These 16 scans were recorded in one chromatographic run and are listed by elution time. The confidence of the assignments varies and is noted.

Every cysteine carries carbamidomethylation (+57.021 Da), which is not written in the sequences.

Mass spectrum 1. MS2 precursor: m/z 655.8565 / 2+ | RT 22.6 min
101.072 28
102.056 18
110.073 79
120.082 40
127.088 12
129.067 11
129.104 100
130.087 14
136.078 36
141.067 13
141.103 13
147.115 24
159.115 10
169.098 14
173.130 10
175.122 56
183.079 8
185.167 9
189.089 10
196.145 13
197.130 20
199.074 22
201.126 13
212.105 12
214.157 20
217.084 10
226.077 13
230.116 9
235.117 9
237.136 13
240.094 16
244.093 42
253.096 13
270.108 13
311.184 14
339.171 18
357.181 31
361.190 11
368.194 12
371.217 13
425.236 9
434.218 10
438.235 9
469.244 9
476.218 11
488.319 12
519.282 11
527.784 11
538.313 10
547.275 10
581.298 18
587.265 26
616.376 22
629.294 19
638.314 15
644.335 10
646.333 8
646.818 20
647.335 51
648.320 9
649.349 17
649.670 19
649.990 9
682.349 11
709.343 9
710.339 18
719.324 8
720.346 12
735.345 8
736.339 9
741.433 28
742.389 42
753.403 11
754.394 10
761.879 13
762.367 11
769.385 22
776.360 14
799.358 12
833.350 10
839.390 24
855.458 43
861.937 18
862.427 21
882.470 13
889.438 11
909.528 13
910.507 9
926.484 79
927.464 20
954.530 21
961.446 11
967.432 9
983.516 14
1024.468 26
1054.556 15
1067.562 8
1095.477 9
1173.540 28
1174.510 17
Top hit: ENLVIICGHQK
Estimated probability: 99%
Elemental formula: C56H95N17O17S
Assigned peaks: 129.104 y1-H2O, 110.073 immonium H, 647.335 parent-NH3^2, 855.458 y7, 244.093 b2, 357.181 b3, 101.072 immonium Q, 147.115 y1, 954.530 y8, 629.294 y5, 339.171 b3-H2O, 102.056 a1, 130.087 y1-NH3, 438.235 b4-H2O

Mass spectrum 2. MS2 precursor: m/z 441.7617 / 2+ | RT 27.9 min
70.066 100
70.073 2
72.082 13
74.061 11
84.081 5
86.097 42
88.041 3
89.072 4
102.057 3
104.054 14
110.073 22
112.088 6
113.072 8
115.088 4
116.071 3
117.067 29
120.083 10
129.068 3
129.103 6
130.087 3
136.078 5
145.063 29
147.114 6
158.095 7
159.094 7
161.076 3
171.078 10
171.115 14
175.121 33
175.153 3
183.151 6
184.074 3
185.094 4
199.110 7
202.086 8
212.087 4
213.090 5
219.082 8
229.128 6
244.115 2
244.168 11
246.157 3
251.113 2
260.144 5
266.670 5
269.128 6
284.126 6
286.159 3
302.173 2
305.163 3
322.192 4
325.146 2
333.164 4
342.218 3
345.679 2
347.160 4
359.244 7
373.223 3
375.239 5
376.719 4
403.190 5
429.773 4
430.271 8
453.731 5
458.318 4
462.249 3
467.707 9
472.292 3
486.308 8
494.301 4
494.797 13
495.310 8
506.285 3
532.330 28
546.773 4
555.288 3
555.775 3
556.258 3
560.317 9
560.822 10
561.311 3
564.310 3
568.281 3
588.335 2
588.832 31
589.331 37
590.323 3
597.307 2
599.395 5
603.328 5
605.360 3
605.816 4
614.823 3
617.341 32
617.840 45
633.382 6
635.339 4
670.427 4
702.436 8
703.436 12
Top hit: DPALLTPR
Estimated probability: 45%
Assigned peaks: 70.066 immonium P, 86.097 immonium L/I, 175.121 y1, 74.061 immonium T, 486.308 y4, 158.095 y1-NH3, 284.126 b3, 112.088 immonium R-NH3, 213.090 b2, 375.239 y7-H2O^2, 599.395 y5, 670.427 y6, 185.094 a2, 88.041 a1, 373.223 y3

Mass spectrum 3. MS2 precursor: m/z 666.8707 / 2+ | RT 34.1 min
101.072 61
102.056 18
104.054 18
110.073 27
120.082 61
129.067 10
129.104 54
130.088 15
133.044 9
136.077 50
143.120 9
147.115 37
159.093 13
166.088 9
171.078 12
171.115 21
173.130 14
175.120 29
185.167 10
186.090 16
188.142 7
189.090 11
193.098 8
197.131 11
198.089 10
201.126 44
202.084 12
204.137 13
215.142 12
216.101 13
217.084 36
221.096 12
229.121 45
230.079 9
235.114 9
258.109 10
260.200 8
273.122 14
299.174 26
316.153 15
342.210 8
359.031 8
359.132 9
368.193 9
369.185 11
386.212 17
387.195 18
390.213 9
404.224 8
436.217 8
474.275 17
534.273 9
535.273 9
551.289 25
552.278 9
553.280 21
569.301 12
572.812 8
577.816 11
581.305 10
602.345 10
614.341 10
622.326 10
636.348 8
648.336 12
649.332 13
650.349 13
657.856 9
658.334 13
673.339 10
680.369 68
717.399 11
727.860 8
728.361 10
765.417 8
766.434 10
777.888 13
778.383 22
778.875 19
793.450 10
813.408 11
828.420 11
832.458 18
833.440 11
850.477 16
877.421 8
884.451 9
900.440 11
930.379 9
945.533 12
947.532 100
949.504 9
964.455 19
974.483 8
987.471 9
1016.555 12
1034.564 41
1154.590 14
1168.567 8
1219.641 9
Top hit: IGQSPGLPSTTFK
Estimated probability: 99%
Elemental formula: C60H97N15O19
Assigned peaks: 947.532 y9, 680.369 y6, 101.072 immonium Q, 120.082 immonium F, 129.104 y1-H2O, 1034.564 y10, 147.115 y1, 299.174 b3, 171.115 b2, 387.195 internal PSTT, 832.458 y8-H2O, 386.212 b4, 850.477 y8, 130.088 y1-NH3, 273.122 internal GQS, 1016.555 y10-H2O, 369.185 b4-NH3, 793.450 y7, 368.193 b4-H2O, 143.120 a2, 1219.641 y12, 572.812 y11-H2O^2, 636.348 b7-NH3

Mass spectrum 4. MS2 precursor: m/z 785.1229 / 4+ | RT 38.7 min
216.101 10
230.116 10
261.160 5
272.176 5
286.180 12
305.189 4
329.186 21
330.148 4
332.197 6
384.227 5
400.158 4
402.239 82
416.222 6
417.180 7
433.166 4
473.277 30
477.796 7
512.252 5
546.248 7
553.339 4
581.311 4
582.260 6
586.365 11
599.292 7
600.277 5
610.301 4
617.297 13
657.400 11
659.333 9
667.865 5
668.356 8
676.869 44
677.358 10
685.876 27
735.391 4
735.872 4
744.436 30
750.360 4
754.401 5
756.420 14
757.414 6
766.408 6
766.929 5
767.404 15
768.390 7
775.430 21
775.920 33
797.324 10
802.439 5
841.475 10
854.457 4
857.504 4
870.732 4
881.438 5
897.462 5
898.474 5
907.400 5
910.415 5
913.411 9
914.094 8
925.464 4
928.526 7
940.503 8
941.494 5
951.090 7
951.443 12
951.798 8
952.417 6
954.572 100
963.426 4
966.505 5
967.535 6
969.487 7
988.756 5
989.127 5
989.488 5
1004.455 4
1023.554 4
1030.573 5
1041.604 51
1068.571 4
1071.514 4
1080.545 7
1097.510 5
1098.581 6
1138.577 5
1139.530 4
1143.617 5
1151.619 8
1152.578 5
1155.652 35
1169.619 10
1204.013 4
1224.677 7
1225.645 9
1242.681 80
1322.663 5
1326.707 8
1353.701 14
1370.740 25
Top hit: TALLESDEHTCPTCHQNDVSPDALIANK isolated at M+1
Estimated probability: 25%
Next best: TALLESDEHTCPTCHQN(+0.98)DVSPDALIANK, probability 10%
Assigned peaks under the best match: 744.436 y7, 286.180 b3, 841.475 y8, 913.411 y24^3, 928.526 y9, 951.090 y25^3, 332.197 y3, 1097.510 b10, 261.160 y2, 1139.530 y20^2

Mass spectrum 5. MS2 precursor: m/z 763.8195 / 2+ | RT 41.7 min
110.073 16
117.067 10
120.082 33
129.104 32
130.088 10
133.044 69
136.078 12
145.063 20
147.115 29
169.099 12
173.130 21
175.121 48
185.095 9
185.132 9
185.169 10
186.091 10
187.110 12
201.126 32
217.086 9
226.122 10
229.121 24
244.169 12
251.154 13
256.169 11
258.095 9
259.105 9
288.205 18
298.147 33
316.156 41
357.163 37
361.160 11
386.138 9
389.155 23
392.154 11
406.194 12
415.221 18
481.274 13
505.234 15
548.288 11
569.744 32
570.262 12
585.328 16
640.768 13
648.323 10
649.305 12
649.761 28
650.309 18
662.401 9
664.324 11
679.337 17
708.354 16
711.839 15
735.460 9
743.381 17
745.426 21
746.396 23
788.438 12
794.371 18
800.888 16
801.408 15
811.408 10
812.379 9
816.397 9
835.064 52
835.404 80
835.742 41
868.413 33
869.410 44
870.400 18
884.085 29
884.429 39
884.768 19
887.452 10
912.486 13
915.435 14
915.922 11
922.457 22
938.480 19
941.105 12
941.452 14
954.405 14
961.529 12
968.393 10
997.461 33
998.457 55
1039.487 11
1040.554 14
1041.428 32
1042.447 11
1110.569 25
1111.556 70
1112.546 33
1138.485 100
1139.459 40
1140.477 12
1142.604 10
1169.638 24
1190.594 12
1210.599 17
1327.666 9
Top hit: LDCPSCDMMELR
Estimated probability: 99%
Elemental formula: C59H99N17O22S4
Assigned peaks: 1138.485 y9, 133.044 immonium C(cam), 175.121 y1, 569.744 y9^2, 1041.428 y8, 201.126 a2, 649.761 y10^2, 229.121 b2, 389.155 b3, 288.205 y2, 794.371 y6, 679.337 y5, 954.405 y7, 548.288 y4, 361.160 a3

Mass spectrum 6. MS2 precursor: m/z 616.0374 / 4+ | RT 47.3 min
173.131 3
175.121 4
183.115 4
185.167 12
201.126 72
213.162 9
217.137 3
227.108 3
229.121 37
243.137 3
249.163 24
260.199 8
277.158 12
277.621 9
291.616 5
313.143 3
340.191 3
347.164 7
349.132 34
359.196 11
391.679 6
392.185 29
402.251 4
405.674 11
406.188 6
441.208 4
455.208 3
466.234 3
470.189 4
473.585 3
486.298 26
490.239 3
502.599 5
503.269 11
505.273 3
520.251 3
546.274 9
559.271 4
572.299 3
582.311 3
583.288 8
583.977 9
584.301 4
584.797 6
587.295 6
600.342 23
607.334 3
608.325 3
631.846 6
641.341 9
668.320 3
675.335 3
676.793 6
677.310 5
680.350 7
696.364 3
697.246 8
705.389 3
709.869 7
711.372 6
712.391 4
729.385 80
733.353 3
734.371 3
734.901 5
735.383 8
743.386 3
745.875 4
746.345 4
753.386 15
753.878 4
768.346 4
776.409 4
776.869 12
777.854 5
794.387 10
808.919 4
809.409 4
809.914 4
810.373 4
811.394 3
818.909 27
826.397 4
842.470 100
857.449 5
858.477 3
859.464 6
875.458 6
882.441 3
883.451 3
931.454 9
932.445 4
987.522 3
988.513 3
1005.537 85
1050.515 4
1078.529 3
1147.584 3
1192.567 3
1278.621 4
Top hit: HFCHDLVSLCNFHNYDNLR
Estimated probability: 90%
Elemental formula: C107H153N33O31S2
Assigned peaks: 349.132 b5^2, 776.869 y12^2, 405.674 b6^2, 794.387 y6, 546.274 b9-H2O^2, 931.454 y7, 697.246 b5, 680.350 y5, 676.793 y10^2, 291.616 b4^2, 175.121 y1, 768.346 y12-NH3^2, 826.397 y13^2, 402.251 y3, 1192.567 y9, 1078.529 y8, 466.234 y7^2, 733.353 y11^2, 455.208 b7^2

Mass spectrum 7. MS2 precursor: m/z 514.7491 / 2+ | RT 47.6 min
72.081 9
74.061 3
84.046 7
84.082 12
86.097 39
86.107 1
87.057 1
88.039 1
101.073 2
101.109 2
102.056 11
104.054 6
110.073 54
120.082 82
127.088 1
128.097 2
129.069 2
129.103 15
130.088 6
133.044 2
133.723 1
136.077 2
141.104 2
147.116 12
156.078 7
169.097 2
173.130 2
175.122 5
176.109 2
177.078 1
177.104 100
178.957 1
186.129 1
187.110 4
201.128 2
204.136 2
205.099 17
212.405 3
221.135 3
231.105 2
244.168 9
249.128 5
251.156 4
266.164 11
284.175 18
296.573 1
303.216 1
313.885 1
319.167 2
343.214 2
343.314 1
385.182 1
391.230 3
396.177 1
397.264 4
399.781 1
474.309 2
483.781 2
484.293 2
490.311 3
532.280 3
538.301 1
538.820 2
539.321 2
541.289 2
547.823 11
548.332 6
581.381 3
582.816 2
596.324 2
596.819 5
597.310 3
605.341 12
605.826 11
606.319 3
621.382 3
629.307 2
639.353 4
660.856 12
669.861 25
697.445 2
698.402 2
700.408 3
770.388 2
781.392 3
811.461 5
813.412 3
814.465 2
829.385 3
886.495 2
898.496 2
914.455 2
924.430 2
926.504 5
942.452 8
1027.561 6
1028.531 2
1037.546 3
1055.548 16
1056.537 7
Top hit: EEMTFFPK
Estimated probability: 70%
Assigned peaks: 120.082 immonium F, 129.103 y1-H2O, 84.082 immonium K-NH3, 102.056 a1, 244.168 y2, 104.054 immonium M, 130.088 y1-NH3, 639.353 y5, 391.230 y3, 74.061 immonium T, 770.388 y6, 538.301 y4

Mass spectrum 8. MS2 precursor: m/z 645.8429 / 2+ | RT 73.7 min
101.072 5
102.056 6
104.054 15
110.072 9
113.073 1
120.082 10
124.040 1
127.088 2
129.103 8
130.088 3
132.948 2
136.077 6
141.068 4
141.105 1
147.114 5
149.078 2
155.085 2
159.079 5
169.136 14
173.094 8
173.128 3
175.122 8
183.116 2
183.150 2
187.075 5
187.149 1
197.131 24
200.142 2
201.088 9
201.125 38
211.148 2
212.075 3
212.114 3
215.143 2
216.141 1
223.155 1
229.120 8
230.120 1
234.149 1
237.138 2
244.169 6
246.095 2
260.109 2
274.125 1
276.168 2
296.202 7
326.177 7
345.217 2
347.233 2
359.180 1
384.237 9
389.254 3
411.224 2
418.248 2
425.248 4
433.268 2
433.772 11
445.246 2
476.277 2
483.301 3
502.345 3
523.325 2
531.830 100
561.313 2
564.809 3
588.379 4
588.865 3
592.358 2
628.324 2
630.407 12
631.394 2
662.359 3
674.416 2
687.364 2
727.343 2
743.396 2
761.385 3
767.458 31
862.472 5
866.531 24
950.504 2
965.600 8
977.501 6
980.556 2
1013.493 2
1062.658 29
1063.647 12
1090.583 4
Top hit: AEIDSLWEISK
Estimated probability: 90%
Elemental formula: C58H91N13O20
Assigned peaks: 201.088 b2, 129.103 y1-H2O, 173.094 a2, 977.501 y8, 102.056 immonium E, 147.114 y1, 862.472 y7, 1090.583 y9, 662.359 y5, 130.088 y1-NH3, 347.233 y3, 476.277 y4, 234.149 y2, 216.141 y2-H2O

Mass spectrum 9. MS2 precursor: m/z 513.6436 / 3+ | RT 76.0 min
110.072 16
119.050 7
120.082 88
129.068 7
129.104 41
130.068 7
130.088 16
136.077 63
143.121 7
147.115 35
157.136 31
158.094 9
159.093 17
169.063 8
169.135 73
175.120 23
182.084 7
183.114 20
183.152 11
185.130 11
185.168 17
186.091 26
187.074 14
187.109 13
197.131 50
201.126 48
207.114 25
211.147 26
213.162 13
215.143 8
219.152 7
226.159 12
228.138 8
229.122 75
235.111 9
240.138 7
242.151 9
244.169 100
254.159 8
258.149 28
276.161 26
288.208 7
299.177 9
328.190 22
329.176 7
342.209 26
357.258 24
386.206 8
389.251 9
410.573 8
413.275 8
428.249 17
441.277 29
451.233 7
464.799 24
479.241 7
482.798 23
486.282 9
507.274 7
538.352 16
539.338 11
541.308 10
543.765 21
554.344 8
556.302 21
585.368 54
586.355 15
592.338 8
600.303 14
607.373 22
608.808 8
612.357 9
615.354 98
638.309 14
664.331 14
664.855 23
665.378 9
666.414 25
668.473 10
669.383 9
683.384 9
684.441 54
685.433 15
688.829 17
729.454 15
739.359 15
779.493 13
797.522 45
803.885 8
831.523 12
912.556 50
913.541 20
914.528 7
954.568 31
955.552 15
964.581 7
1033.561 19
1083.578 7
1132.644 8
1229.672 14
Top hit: LPVPVYLRPLDEK
Estimated probability: 99%
Elemental formula: C73H119N17O19
Assigned peaks: 615.354 y10^2, 136.077 immonium Y, 129.104 y1-H2O, 147.115 y1, 258.149 y2-H2O, 276.161 y2, 211.147 b2, 1033.561 y8, 130.088 y1-NH3, 1229.672 y10, 183.152 a2, 389.251 b4-H2O, 1132.644 y9, 410.573 y10^3, 130.068 y2-NH3^2

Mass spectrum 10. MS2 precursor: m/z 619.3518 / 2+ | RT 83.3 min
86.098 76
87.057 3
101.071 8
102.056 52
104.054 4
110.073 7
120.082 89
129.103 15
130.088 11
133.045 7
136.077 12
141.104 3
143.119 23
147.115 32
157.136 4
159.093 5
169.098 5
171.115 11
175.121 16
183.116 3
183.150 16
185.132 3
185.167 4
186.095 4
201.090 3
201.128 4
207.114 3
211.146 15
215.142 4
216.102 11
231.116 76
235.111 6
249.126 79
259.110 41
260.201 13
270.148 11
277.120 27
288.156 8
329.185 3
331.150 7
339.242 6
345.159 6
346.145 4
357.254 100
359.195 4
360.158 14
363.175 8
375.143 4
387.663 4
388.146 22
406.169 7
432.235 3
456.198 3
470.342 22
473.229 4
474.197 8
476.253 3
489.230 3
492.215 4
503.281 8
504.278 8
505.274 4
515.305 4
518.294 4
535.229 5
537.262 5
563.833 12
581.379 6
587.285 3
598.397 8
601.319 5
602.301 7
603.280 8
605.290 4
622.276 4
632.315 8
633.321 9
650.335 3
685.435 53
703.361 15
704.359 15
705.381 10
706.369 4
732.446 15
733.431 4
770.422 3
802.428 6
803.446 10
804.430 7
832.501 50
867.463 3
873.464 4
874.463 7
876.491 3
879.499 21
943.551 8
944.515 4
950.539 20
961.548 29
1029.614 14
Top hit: no peptide assigned

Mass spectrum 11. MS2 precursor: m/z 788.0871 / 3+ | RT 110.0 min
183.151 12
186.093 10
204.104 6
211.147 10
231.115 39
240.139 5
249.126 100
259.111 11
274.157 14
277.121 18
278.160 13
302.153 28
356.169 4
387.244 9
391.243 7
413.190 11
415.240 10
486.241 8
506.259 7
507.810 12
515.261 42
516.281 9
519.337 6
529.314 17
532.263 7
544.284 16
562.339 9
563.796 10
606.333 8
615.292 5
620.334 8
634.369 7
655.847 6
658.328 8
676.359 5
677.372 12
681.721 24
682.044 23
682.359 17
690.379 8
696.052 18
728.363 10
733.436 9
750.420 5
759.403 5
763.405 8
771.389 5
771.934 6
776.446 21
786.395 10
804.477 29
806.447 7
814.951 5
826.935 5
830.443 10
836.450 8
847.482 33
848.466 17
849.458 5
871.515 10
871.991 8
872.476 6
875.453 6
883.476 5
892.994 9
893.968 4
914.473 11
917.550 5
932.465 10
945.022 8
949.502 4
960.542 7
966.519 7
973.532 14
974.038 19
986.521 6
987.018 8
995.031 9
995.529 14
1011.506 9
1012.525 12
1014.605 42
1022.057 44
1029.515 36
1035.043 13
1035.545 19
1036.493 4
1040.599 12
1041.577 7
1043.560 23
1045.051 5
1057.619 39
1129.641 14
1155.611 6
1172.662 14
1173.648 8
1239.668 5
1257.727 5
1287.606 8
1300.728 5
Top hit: EFPGFLENQK(+43.01)DPLAVDKIMK
Estimated probability: 55%
Next best: EFPGFLENQKDPLAVDK(+43.01)IMK, probability 25%
Positional isomers that this scan does not fully resolve.
Assigned peaks under the best match: 249.126 a2, 1014.605 y9, 804.477 y7, 302.153 internal FPG, 1043.560 y18^2, 1035.545 y18-NH3^2 isotope, 277.121 b2, 544.284 internal PGFLE, 995.529 y17^2 isotope, 1129.641 y10, 278.160 y2, 1035.043 y18-NH3^2, 507.810 y9^2, 259.111 b2-H2O, 413.190 b4-H2O, 415.240 internal PGFL, 733.436 y6, 892.994 y15^2, 995.031 y17^2, 763.405 y13-NH3^2, 987.018 y17-NH3^2 isotope, 836.450 y14^2, 658.328 internal PGFLEN, 634.369 y5, 966.519 y16^2, 391.243 y3, 519.337 y4, 986.521 y17-NH3^2, 771.934 y13^2, 917.550 y8, 771.389 b13-NH3^2, 1300.728 y11, 356.169 b3-H2O

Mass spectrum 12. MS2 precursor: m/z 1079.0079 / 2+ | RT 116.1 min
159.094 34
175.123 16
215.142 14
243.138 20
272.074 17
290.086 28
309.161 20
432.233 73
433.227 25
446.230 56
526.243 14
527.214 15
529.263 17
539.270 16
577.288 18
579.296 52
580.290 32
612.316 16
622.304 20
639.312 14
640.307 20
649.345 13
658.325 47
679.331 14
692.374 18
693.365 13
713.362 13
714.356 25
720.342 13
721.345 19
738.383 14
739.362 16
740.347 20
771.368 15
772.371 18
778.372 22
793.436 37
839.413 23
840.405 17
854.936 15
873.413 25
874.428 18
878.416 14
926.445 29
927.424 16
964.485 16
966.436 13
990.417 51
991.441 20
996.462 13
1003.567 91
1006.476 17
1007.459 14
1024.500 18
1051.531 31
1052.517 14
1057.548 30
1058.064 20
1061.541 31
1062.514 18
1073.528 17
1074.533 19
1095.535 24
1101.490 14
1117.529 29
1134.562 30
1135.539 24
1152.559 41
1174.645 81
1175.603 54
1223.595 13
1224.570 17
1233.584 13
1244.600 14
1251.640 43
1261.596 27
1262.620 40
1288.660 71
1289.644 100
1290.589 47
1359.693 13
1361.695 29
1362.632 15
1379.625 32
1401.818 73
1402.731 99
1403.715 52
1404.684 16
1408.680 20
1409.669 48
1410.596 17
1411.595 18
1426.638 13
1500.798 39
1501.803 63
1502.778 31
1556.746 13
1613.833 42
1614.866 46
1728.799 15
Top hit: no peptide assigned

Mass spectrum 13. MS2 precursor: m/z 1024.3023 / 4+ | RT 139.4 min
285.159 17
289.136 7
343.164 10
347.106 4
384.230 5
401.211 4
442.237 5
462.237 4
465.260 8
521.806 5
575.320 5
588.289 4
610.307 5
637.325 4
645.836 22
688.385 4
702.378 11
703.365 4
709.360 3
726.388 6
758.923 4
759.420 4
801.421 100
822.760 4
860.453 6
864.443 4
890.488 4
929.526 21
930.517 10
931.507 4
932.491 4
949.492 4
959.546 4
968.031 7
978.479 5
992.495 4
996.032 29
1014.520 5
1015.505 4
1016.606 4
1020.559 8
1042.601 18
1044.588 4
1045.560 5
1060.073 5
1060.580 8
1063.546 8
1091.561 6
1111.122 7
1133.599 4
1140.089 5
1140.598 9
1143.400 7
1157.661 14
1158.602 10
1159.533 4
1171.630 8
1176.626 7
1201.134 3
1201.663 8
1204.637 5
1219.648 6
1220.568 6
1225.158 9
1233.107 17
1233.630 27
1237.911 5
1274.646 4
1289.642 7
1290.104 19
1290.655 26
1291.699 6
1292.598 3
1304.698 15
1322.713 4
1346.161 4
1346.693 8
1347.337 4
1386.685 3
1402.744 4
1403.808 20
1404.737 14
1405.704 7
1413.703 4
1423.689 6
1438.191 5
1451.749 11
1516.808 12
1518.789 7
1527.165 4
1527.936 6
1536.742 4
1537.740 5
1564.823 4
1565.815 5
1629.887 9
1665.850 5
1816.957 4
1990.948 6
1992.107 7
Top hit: not identified

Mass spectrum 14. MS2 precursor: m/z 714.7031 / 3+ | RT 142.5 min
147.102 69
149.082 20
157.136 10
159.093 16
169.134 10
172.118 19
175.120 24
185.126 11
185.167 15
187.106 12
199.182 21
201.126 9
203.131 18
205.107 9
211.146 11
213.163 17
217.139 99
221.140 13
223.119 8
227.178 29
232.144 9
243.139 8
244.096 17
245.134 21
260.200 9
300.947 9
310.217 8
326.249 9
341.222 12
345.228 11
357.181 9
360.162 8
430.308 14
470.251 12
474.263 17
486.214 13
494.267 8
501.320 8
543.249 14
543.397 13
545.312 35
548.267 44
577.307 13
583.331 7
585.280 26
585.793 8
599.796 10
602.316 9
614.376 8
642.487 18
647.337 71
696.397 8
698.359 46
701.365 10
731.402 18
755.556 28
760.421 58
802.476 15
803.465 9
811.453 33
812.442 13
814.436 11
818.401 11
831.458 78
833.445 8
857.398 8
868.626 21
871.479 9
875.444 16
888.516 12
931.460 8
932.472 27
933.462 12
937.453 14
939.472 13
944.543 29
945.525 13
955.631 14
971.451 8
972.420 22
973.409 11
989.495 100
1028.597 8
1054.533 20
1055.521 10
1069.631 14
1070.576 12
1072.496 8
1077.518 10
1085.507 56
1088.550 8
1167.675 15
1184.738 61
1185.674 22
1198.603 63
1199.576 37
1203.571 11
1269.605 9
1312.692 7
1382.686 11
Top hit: DPLCVLLQDVGGGSWAELGR
Estimated probability: 99%
Elemental formula: C93H148N26O30S
Assigned peaks: 989.495 y10, 698.359 b6, 545.312 y5, 811.453 b7, 932.472 y9, 585.280 b5, 175.120 y1, 1054.533 b9, 731.402 y6, 474.263 y4, 159.093 immonium W, 875.444 y8, 486.214 b4, 470.251 internal PLCV, 818.401 y7, 345.228 y3, 1203.571 y12, 326.249 internal VLL, 232.144 y2, 357.181 internal LQD, 971.451 y10-H2O, 1088.550 y11, 583.331 internal PLCVL

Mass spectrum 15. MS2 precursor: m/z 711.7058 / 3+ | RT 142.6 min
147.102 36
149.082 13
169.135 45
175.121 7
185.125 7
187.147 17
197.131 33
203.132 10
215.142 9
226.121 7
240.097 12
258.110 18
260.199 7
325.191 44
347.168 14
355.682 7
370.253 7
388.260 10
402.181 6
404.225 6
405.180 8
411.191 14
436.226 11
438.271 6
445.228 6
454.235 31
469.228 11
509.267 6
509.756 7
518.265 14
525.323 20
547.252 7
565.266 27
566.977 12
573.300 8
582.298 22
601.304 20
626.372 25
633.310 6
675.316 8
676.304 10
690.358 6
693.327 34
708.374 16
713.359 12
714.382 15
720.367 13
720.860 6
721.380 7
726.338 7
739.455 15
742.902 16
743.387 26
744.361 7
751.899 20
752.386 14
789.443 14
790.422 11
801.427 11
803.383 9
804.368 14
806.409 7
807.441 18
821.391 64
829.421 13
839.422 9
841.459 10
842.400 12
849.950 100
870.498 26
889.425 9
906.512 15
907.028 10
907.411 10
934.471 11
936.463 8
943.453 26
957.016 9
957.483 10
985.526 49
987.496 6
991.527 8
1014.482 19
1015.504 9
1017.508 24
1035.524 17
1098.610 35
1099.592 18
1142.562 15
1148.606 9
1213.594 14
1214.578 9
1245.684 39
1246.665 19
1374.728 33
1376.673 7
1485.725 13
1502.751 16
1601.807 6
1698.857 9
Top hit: QPGSLPQVLAQATEMLYMR
Estimated probability: 90%
Elemental formula: C93H153N25O28S2
Assigned peaks: 943.453 y7, 582.298 y4, 1014.482 y8, 807.441 b8, 708.374 b7, 1142.562 y9, 1213.594 y10, 789.443 b8-H2O, 842.400 y6, 713.359 y5, 469.228 y3, 790.422 b8-NH3, 175.121 y1, 226.121 b2, 690.358 b7-H2O

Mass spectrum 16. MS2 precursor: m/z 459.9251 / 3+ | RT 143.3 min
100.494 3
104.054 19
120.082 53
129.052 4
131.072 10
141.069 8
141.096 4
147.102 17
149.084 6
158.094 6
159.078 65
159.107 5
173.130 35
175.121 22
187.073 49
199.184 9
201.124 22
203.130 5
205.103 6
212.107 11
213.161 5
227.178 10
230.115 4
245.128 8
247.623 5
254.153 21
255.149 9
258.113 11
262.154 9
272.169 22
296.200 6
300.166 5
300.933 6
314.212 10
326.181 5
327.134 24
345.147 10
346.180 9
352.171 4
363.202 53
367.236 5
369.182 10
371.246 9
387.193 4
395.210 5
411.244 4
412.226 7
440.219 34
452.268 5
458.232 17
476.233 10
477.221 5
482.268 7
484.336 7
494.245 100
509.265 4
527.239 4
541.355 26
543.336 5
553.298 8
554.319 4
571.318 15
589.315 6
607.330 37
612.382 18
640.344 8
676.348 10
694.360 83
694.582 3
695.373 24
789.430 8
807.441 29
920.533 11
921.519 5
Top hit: DAASLLLSLMTSR
Estimated probability: 99%
Elemental formula: C58H104N16O20S
Assigned peaks: 494.245 y4, 694.360 y6, 159.078 a2, 363.202 y3, 187.073 b2, 607.330 y5, 173.130 internal SL-CO, 440.219 b5-H2O, 807.441 y7, 327.134 b4-H2O, 175.121 y1, 201.124 internal SL, 104.054 immonium M, 458.232 b5, 571.318 b6, 258.113 b3, 920.533 y8, 314.212 internal SLL, 345.147 b4, 227.178 internal LL, 476.233 y4-H2O, 676.348 y6-H2O, 199.184 internal LL-CO, 262.154 y2, 346.180 y3-NH3, 789.430 y7-H2O, 245.128 y2-NH3, 553.298 b6-H2O, 589.315 y5-H2O, 296.200 internal SLL-H2O, 158.094 y1-NH3, 477.221 y4-NH3, 247.623 y4^2, 230.115 a3

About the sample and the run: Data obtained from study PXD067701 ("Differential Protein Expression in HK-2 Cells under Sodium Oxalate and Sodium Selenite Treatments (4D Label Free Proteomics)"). The sample derives from Homo sapiens. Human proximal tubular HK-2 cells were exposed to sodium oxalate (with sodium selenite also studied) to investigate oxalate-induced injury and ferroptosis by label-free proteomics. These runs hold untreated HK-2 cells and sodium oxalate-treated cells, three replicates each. Urea lysis, FASP trypsin digestion; nanoLC (EASY nLC 1200, 30 cm C18, 150 min gradient) on Q Exactive HF-X, data-dependent acquisition, HCD top 60. Cleavage enzyme: trypsin. These are HCD spectra.